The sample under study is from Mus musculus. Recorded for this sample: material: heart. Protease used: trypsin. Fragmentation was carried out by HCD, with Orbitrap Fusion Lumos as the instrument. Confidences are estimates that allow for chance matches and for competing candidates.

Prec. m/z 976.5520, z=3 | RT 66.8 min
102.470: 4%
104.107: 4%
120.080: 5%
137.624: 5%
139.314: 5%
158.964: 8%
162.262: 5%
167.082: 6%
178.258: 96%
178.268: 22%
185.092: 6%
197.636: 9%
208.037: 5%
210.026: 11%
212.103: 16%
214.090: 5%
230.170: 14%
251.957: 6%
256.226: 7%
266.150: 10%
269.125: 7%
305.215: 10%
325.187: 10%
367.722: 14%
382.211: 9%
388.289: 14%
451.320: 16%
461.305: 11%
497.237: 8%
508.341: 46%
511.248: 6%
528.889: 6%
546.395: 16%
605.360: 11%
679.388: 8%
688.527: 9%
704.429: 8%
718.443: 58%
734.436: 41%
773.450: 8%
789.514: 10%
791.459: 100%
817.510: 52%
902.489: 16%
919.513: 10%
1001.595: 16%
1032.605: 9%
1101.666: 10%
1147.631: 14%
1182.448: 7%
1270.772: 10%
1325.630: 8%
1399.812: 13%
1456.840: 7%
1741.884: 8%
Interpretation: IK(tmtpro)GDVPSVGLEGPNIDLQGPEGK(tmtpro) - almost certain, 99%
Modifications: a TMTpro tag on K2 and a TMTpro tag on K23
Theoretical neutral mass: 2926.6261 Da
Precursor mass error: +2.8 ppm
Explained intensity: 63%
Backbone bonds with an ion: 14 of 22
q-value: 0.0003
Protein match: AHNAK nucleoprotein (Ahnak, E9Q616)
Observed mass: 2926.634 Da
Fragment ions:
ion	m/z
PS-H2O internal	167.082
PS internal	185.092
PN internal	212.103
GPN internal	269.125
tag ion	305.215
PNI internal	325.187
y4^2	367.722
GPNI internal	382.211
y1	451.320
y2	508.341
b2	546.395
K(tmtpro)GD internal	605.360
K(tmtpro)GDV internal	704.429
b4	718.443
y4	734.436
y5-H2O	773.450
a5	789.514
y5	791.459
b5	817.510
y6-NH3	902.489
y6	919.513
b7	1001.595
y7	1032.605
y8	1147.631
b10	1270.772
b11	1399.812
b12	1456.840